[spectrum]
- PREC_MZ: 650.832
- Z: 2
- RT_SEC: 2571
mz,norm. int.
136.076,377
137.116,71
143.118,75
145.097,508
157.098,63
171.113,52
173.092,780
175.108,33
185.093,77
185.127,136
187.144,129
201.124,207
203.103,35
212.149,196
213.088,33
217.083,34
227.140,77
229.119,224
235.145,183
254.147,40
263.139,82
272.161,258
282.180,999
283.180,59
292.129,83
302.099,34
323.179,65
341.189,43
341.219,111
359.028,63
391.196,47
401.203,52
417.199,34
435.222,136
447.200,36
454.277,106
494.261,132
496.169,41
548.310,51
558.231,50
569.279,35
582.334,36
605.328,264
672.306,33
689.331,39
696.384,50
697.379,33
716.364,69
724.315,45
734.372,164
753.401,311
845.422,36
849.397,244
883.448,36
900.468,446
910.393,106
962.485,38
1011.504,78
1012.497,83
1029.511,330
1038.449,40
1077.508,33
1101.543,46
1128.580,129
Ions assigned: 212.149: y2; 341.189: y3; 454.277: y4; 582.334: y5; 696.384: y6; 753.401: y7; 900.468: y8; 1029.511: y9; 1128.580: y10; 173.092: b2; 272.161: b3; 401.203: b4; 137.116: y1-H2O; 323.179: y3-H2O; 883.448: y8-NH3; 1011.504: y9-H2O; 145.097: a2; 143.118: internal-AV-CO; 171.113: internal-AV; 201.124: internal-VE-CO; 229.119: internal-VE; 447.200: internal-FGNQ
ID: TAVEFGNQLEGK(+8)
Assignment confidence: 99%
Modified residues: a heavy SILAC label on K12
Monoisotopic mass: 1299.6550 Da
Bonds covered: 9 of 11

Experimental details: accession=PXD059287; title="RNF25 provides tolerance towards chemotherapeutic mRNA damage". Source species: Homo sapiens. Recorded for this sample: strain: HAP1; material: cells; dose: 5 µM; time: 4 hours; extract: diGly (ubiquitin remnant) peptide enrichment. The proteins underwent trypsin digestion. For these measurements the instrument was Q Exactive Plus and fragmentation was done by HCD.